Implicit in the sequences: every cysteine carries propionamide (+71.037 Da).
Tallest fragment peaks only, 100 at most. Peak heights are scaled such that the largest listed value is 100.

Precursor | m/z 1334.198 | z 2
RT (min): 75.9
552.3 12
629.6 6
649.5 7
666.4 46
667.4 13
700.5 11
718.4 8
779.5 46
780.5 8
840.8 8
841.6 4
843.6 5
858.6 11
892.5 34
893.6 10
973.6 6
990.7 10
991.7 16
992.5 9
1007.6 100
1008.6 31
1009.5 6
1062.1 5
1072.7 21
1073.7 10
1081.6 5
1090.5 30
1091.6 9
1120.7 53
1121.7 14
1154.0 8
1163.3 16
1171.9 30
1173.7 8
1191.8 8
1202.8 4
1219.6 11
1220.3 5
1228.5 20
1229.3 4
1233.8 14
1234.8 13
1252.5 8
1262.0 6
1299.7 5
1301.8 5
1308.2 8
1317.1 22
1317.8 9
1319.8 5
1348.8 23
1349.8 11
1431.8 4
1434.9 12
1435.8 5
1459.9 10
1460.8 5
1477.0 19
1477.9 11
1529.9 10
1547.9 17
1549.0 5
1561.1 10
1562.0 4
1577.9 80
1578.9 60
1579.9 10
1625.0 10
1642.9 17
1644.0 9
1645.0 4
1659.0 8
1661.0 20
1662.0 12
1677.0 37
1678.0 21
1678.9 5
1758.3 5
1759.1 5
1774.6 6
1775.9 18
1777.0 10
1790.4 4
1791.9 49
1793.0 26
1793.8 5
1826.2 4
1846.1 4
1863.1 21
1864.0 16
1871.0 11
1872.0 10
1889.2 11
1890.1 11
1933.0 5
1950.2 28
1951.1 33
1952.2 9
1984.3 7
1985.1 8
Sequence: VLLYGTASADVTQDIIDLLNNQYK - 0.99
Mods: none | Formula: C119H191N29O40 | Explained intensity: 81% | Cleavages seen: 16 of 23 | Residues the ladder does not order: V1-L2, Y4-A7, N21-K24
Fragment matches:
- 552.3: y4
- 629.6: b6-18
- 649.5: y5-17
- 666.4: y5
- 667.4: y5 iso1
- 700.5: b7-18
- 718.4: b7
- 779.5: y6
- 780.5: y6 iso1
- 858.6: b9-18
- 892.5: y7
- 893.6: y7 iso1
- 973.6: b10-18
- 991.7: b10
- 992.5: b10 iso1
- 1007.6: y8
- 1008.6: y8 iso1
- 1072.7: b11-18
- 1073.7: b11-18 iso1
- 1090.5: b11 or y20^2+
- 1120.7: y9
- 1121.7: y9 iso1
- 1171.9: y21^2+
- 1173.7: b12-18
- 1191.8: b12
- 1228.5: y22^2+
- 1233.8: y10
- 1234.8: y10 iso1
- 1301.8: b13-18
- 1319.8: b13
- 1348.8: y11
- 1349.8: y11 iso1
- 1434.9: b14
- 1435.8: b14 iso1
- 1477.0: y12
- 1477.9: y12 iso1
- 1529.9: b15-18
- 1547.9: b15
- 1549.0: b15 iso1
- 1577.9: y13
- 1578.9: y13 iso1
- 1642.9: b16-18
- 1644.0: b16-18 iso1
- 1659.0: y14-18
- 1661.0: b16
- 1662.0: b16 iso1
- 1677.0: y14
- 1678.0: y14 iso1
- 1775.9: b17
- 1777.0: b17 iso1
- 1791.9: y15
- 1793.0: y15 iso1
- 1846.1: y16-17
- 1863.1: y16
- 1864.0: y16 iso1
- 1871.0: b18-18
- 1889.2: b18
- 1890.1: b18 iso1
- 1933.0: y17-17
- 1950.2: y17
- 1951.1: y17 iso1

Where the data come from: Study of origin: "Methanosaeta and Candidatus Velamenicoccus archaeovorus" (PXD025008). Sample details: run type: fraction series; organism: Methanosaeta and Candidatus Velamenicoccus archaeovorus (enrichment culture); material: cells; medium: methanogenic medium with limonene as carbon source; extract: 10 000 S pellet (10kS cells); fraction: gel slice 10. Cleaved with trypsin. Spectra were acquired by CID fragmentation; the instrument was LTQ Orbitrap Velos. The fragment scans are low resolution (about ±0.5 m/z).